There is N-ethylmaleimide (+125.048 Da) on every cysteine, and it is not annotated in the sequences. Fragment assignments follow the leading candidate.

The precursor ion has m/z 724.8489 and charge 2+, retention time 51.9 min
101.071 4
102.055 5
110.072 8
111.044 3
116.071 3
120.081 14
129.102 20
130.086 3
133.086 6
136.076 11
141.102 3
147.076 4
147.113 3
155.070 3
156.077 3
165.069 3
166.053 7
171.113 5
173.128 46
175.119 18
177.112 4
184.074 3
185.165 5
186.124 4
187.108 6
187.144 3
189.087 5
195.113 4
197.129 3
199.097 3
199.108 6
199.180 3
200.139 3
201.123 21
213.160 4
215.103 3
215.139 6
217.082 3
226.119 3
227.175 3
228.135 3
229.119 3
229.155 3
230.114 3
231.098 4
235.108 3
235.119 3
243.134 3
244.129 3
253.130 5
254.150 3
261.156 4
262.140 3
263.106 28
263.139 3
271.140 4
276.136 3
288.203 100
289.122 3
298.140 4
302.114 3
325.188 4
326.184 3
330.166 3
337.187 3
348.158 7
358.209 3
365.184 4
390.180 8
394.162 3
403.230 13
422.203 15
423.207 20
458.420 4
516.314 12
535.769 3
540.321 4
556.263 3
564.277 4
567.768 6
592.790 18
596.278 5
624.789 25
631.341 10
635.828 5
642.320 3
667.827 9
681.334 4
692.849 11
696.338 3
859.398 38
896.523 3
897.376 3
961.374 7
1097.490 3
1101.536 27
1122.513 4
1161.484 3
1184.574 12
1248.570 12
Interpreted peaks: {"173.128": "a(2)", "175.119": "y(1)", "201.123": "b(2)", "229.119": "internal DI", "288.203": "y(2)", "348.158": "b(3)", "390.180": "internal M(ox)K(gg)", "403.230": "y(3)", "516.314": "y(4)", "592.790": "y(8)-CH4SO 2+", "624.789": "y(8) 2+", "631.341": "y(5)", "681.334": "y(9) 2+", "692.849": "precursor-CH4SO 2+", "859.398": "y(6)", "1097.490": "b(8)-CH4SO", "1101.536": "y(7)", "1161.484": "b(8)", "1184.574": "y(8)-CH4SO", "1248.570": "y(8)"}
Putative peptide: SIM(ox)K(gg)CDIDIR [very high, 99%]
Theoretical neutral mass: 1447.6799 Da; Precursor error: +2.3 ppm; Measured neutral mass: 1447.683 Da; Residues the ladder does not order: none

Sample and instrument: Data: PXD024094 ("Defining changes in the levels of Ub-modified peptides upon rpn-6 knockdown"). Sample origin: Caenorhabditis elegans. Sample conditions: material: whole worms; genotype: wild type; time: day 5 of adulthood; extract: diGly (K-ε-GG) peptide enrichment; treatment: rpn-6 RNAi. Protease for the digest: trypsin. Acquisition details: instrument Q Exactive HF, fragmentation HCD.